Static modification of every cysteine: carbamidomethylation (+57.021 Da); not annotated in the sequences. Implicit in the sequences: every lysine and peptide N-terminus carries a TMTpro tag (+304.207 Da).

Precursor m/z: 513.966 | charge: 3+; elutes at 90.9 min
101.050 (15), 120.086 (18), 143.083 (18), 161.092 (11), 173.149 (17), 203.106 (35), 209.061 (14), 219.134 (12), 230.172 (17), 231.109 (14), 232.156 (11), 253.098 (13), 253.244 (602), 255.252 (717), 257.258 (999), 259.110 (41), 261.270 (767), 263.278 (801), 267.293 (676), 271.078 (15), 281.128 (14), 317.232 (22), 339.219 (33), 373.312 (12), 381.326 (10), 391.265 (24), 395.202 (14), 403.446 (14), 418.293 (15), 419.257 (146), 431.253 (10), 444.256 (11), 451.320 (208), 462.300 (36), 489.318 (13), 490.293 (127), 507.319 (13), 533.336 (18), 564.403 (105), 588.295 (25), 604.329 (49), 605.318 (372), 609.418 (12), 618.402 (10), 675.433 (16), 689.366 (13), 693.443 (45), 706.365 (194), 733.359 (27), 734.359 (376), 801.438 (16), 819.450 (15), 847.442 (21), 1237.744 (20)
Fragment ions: a1+ 391.265 | b1+ 419.257 | y1+ 451.320 | a2+ 462.300 | b2+ 490.293 | y2+ 564.403 | b3-NH3+ 588.295 | b3+ 605.318 | y3-H2O+ 675.433 | y3+ 693.443 | a4+ 706.365 | b4+ 734.359 | a5+ 819.450 | b5+ 847.442
Proposed peptides:
  NADEIELK - near certain
Modifications: only the fixed ones
Formula: C55[13C]14H116N12[15N]4O22
Matched intensity: 25%
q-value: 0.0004
Neutral mass: 1538.876 Da
Residues the ladder does not order: none

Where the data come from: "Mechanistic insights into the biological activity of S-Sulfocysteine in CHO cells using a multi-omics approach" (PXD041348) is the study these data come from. The sample originates from Cricetulus griseus. Experimental condition: run type: fraction series; strain: CHO-K1 GS; material: cells; extract: tryptic peptides, high pH reversed-phase fraction; fraction: fraction 1. Protease used: trypsin. Spectra from timsTOF Pro.